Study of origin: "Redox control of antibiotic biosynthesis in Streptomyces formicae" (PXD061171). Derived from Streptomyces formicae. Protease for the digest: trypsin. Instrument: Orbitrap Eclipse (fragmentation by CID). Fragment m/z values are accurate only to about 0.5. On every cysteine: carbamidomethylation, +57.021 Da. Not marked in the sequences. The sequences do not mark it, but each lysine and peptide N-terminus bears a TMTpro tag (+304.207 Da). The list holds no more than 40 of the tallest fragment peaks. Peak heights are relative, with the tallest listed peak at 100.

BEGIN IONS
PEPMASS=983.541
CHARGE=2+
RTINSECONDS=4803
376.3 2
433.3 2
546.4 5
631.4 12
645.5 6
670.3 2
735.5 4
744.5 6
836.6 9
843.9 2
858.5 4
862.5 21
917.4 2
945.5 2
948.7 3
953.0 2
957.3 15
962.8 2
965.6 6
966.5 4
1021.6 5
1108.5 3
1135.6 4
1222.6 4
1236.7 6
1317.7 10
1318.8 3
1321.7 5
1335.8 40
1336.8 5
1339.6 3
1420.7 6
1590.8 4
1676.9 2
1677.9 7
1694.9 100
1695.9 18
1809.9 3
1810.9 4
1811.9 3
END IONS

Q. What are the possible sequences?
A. AGIVVNYNTVPFDPR
P(correct): 99%
Runners-up: none close

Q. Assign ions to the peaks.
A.
- 631.4: y5+
- 945.5: y8+
- 1108.5: y9+
- 1222.6: y10+
- 1321.7: y11+
- 1420.7: y12+
- 1590.8: y14+
- 376.3: b1+
- 433.3: b2+
- 546.4: b3+
- 645.5: b4+
- 744.5: b5+
- 858.5: b6+
- 1021.6: b7+
- 1135.6: b8+
- 1236.7: b9+
- 1335.8: b10+
- 1694.9: b13+
- 1317.7: b10-H2O+
- 1676.9: b13-H2O+
- 1677.9: b13-NH3+
- 1336.8: b10+ M+1
- 1695.9: b13+ M+1

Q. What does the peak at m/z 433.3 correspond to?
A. m/z 433.3 is labelled b2+, which refers to the first 2 residues (AG), charge 1+.

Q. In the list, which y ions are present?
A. y5, y8, y9, y10, y11, y12 and y14.